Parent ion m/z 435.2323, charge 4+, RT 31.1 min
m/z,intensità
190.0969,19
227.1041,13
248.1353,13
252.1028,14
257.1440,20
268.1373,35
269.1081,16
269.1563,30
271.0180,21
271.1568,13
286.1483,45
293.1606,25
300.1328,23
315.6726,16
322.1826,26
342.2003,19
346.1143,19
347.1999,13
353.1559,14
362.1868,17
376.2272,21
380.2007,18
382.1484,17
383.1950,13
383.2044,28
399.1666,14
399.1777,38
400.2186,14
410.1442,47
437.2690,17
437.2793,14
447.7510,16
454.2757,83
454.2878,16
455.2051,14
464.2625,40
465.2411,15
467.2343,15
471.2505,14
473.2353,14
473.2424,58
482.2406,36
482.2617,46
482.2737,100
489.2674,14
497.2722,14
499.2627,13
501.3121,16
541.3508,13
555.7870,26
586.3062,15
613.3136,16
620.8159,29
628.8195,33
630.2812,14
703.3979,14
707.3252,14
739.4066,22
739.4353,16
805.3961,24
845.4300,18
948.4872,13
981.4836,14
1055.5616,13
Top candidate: ERPVFTNHFLVELH
Est. probability: 99%
Elemental formula: C81H120N22O21
Calculated mass: 1736.8998 Da
Intensity explained: 42%
Backbone bonds with an ion: 7 of 13
Order taken from the database: E1-R2, F5-N7, F9-L10, V11-E12, L13-H14
Fragment assignments:
268.1373 → b2-H2O
269.1563 → y2
286.1483 → b2
342.2003 → internal LVE
353.1559 → internal TNH
383.2044 → b3
399.1777 → internal NHF
447.7510 → y7++
454.2757 → a4
464.2625 → b4-H2O
465.2411 → b4-NH3
482.2406 → b8-H2O++
482.2737 → b4
489.2674 → internal FLVE
497.2722 → y4
555.7870 → b9-H2O++
628.8195 → y10++
739.4066 → y6-H2O
981.4836 → b8

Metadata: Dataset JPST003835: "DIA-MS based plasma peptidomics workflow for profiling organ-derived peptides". Taxon: Mus musculus. The sample: material: hippocampus; extract: endogenous peptide extract. No protease step here; the peptides were measured undigested. For these measurements the instrument was timsTOF HT.